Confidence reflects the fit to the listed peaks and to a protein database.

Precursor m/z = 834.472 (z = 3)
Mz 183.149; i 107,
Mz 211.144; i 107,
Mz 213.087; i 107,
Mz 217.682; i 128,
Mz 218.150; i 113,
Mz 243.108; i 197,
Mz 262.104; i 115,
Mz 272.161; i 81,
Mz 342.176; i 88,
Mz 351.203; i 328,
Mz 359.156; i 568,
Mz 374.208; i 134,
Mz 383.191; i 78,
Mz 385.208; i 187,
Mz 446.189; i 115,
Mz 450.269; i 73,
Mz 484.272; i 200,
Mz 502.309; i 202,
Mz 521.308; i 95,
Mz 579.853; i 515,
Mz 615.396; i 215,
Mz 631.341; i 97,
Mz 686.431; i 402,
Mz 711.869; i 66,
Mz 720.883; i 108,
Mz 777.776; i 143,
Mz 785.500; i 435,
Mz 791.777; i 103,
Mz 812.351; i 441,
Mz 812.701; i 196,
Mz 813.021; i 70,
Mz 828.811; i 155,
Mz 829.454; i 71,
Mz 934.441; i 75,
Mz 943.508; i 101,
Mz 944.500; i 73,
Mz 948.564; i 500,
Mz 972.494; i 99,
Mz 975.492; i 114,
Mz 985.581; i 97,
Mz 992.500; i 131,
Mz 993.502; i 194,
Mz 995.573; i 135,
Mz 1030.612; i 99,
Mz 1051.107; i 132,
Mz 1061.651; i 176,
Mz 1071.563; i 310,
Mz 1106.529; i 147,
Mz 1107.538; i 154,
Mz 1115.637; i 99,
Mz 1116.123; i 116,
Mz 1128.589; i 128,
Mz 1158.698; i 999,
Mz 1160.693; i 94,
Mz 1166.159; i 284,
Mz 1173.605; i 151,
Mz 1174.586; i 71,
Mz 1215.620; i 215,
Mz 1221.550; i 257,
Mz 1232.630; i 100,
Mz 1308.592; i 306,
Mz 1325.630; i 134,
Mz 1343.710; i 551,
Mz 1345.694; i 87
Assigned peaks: 502.309: y4 | 615.396: y5 +L | 686.431: y6 +A | 785.500: y7 +V | 948.564: y8 +Y | 1061.651: y9 +L | 1158.698: y10 +P | 579.853: y10²⁺ | 985.581: y18²⁺ | 1051.107: y19²⁺ +M | 1115.637: y20²⁺ +E | 1166.159: y21²⁺ +T | 777.776: y21³⁺ | 272.161: b3 +AVT | 972.494: b9 | 1071.563: b10 +V | 1128.589: b11 +G | 1215.620: b12 +S | 1343.710: b13 +K | 720.883: b14²⁺ +P | 383.191: b4-H2O | 944.500: a9 | 183.149: internal-PL-CO | 211.144: internal-PL | 374.208: internal-PLY
Match: AVTEMNGRIVGSKPLYVALAQRK
P(correct): 99%
Mods: none; Explained intensity: 51%; Backbone bonds with an ion: 15 of 22; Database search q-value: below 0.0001; Observed mass: 2500.394 Da; Order not fixed by the main ion series: A1-V2, N6-I9, A20-K23

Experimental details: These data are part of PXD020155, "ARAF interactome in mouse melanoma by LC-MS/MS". The sample material stems from Mus musculus. The sample: strain: NRAS-mutated mouse melanoma cells; material: cultured melanoma cells; medium: HAM F-12 with 10% fetal bovine serum; extract: anti-ARAF immunoprecipitation, on-bead tryptic digest. The peptides come from proteins digested with trypsin. The instrument was Q Exactive HF-X, and the fragmentation method was HCD.